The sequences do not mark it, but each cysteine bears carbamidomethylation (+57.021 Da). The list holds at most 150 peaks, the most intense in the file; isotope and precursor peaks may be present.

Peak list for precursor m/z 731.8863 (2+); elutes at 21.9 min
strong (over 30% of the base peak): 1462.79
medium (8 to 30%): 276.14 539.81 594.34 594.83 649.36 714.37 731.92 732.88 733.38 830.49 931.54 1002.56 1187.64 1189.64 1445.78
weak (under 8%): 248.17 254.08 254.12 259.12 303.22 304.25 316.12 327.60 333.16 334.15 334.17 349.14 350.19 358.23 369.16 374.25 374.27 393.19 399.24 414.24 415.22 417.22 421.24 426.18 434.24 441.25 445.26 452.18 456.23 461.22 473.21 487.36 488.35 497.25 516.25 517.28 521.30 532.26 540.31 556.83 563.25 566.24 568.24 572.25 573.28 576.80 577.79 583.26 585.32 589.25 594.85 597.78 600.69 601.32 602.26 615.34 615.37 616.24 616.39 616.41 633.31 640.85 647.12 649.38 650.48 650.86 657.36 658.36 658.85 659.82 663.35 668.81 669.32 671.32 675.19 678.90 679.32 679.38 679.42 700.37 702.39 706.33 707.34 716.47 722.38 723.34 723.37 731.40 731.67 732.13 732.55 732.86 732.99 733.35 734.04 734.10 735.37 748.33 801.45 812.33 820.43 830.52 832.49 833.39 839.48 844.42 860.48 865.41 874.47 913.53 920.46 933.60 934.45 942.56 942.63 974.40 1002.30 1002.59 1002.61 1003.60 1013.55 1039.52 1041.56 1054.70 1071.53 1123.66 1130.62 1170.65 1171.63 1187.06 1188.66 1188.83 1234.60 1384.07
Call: FQGQATDVEIARK
Probability correct: 99%
Modifications: none
Molecular formula: C63H103N19O21
Calculated monoisotopic mass: 1461.7576 Da
Error: +0.3 ppm
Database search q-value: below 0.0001
Organism: Arabidopsis thaliana
Observed mass: 1461.758 Da
Order not fixed by the main ion series: E9-I10, R12-K13
Fragment ions: 303.22 is y2, 374.25 is y3, 616.39 is y5, 358.23 is y6++, 830.49 is y7, 931.54 is y8, 1002.56 is y9, 1130.62 is y10, 1187.64 is y11, 594.34 is y11++, 658.36 is y12++, 276.14 is b2, 333.16 is b3, 461.22 is b4, 532.26 is b5, 633.31 is b6, 748.33 is b7, 913.53 is y8-H2O, 585.32 is y11-H2O++, 649.36 is y12-H2O++, 1071.53 is b10-H2O, 723.37 is precursor-NH3++

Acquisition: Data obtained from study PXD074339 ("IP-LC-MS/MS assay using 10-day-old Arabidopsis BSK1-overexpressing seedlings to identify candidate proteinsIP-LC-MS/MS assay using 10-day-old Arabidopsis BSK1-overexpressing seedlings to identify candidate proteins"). Organism of origin: Arabidopsis thaliana. Conditions of this sample: material: seedlings; time: 10 days; extract: anti-GFP immunoprecipitation. Protein digestion was performed with trypsin. The spectra come from timsTOF Pro, and fragmentation was by CID.